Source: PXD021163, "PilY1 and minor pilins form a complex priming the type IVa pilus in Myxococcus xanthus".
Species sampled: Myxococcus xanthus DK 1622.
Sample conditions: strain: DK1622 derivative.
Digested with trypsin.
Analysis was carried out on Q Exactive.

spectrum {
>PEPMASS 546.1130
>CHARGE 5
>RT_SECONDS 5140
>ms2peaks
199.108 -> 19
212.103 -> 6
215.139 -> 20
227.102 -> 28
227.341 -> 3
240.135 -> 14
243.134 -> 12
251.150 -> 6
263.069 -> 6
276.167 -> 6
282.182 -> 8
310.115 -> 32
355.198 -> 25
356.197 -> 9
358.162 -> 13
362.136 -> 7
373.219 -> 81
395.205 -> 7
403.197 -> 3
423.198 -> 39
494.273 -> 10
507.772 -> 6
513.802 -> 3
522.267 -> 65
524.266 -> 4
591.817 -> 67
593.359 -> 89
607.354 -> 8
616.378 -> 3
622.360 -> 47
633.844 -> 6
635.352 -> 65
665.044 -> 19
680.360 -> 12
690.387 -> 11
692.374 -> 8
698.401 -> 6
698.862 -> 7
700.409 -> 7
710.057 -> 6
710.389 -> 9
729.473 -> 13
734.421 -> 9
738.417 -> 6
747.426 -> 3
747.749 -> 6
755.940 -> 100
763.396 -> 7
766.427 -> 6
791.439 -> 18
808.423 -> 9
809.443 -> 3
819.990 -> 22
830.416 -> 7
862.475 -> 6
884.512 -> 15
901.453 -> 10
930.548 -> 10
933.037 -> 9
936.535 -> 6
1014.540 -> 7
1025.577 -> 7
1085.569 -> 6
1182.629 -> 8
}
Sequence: DGHLVLVGAPEKPLDVRPFSLIPTR
Certainty: confident
Could also be: n/a
PTMs: none
Molecular formula: C125H204N34O34
Mass error: +0.3 ppm
Measured neutral mass: 2725.529 Da
Order not shown by the fragments: D1-H3, P13-D15, V16-R17, P18-S20, T24-R25
Fragment assignments:
internal-PT 199.108
b4^2 212.103
internal-PE 227.102
internal-HL 251.150
y2 276.167
b3 310.115
internal-PEK 355.198
y3-NH3 356.197
y3 373.219
a4 395.205
b4 423.198
a5 494.273
b5 522.267
y10^2 593.359
a6 607.354
y16^3 622.360
b6 635.352
y18^3 665.044
internal-PEKPLD 680.360
b20^3 710.057
b20^3+i 710.389
b7 734.421
y13-NH3^2 747.426
b21^3 747.749
y13^2 755.940
b8 791.439
y14^2 819.990
b9 862.475
y15^2 884.512
y8 930.548
y16^2 933.037
Likely co-fragmented peptide: LEDVPALAEHFLER [z=3] - b2 243.134, b3 358.162, b8 809.443, y6 830.416, y7 901.453, y8 1014.540, y9 1085.569, y10 1182.629